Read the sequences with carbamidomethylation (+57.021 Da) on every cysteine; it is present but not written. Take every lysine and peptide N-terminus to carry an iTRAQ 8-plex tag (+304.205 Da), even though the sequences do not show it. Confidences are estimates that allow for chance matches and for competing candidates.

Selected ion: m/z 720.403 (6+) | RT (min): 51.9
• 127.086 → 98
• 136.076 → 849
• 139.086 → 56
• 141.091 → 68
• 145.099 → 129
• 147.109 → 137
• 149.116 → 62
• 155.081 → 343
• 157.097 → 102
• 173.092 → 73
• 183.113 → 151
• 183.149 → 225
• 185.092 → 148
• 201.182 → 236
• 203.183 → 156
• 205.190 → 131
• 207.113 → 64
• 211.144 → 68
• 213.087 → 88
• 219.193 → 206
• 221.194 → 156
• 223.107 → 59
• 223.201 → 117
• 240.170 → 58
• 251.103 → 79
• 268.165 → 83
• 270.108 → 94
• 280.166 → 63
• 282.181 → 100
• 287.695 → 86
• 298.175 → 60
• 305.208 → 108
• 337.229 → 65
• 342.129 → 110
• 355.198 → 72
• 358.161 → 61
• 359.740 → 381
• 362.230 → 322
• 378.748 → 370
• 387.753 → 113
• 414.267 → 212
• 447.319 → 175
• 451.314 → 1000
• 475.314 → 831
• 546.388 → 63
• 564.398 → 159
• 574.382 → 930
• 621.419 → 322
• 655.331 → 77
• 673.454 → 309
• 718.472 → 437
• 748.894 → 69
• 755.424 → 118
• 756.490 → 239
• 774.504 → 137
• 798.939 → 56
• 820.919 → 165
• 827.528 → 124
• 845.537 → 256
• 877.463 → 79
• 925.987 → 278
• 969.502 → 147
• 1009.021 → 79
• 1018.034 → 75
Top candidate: GIVVTAYSPLGSPDRPWAKPEDPSILEDPGIK [0.90]
Modifications: only the fixed ones; Elemental formula: C176[13C]21H314N47[15N]3O57; Calculated mass: 4316.3825 Da; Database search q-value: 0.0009; Observed mass: 4316.374 Da; Residues the ladder does not order: Y7-D28
Peak annotations:
y_1+: 451.314
y_2+: 564.398
y_3+: 621.419
y_4+: 718.472
y_4++: 359.740
b_1+: 362.230
b_2+: 475.314
b_3+: 574.382
b_4+: 673.454
b_5+: 774.504
b_6+: 845.537
b_5-H2O+: 756.490
b_6-H2O+: 827.528
a_2+: 447.319
a_3+: 546.388
int. PG-CO: 127.086
int. PG: 155.081
int. SP-CO: 157.097
int. TA: 173.092
int. PL-CO: 183.149
int. SP: 185.092
int. PL: 211.144
int. PD: 213.087
int. YS-CO: 223.107
int. YS: 251.103
int. PLG: 268.165
int. DPG: 270.108
int. SPL-H2O: 280.166
int. SPL: 298.175
int. PED: 342.129
int. LED: 358.161
imm. Y: 136.076
tag ion: 305.208

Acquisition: Sampled organism(s): Capra hircus. The proteins had been digested by trypsin. Note that the instrument was Q Exactive HF.